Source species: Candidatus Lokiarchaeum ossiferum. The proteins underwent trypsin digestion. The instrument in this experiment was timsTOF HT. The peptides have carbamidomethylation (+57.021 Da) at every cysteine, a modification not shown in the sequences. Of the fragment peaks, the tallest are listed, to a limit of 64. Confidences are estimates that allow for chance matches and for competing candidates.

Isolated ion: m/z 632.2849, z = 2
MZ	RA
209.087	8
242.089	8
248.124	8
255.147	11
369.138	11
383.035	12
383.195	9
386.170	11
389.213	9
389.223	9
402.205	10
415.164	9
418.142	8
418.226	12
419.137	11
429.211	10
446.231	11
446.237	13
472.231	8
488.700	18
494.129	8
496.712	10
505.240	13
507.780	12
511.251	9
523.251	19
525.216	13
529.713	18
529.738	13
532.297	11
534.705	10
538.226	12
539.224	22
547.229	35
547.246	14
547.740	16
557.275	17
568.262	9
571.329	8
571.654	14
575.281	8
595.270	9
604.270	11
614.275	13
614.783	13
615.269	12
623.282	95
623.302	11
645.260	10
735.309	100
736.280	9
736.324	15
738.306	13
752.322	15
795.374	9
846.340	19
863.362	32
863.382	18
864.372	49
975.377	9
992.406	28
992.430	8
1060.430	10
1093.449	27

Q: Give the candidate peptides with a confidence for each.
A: {"GLTEQCEGNAGK": 0.99}

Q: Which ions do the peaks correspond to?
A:
735.309 y7
623.282 parent-H2O 2+
547.229 y10 2+
863.362 y8
992.406 y9
1093.449 y10
846.340 y8-NH3
557.275 y6-H2O
446.237 y5
538.226 y10-H2O 2+
429.211 y5-NH3
496.712 y9 2+
1060.430 b10
383.195 b4-H2O
975.377 y9-NH3
511.251 b5-H2O
595.270 y11-NH3 2+
389.213 y4
575.281 y6

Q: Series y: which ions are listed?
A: y4, y5, y6, y7, y8, y9 and y10.

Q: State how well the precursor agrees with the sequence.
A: m/z calculated: 632.2853. Resulting error: -0.7 ppm.

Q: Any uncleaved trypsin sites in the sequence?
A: No site was missed.

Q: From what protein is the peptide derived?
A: Adenylosuccinate lyase (NEF87_003996, A0ABY6HW12), residues 87 to 98.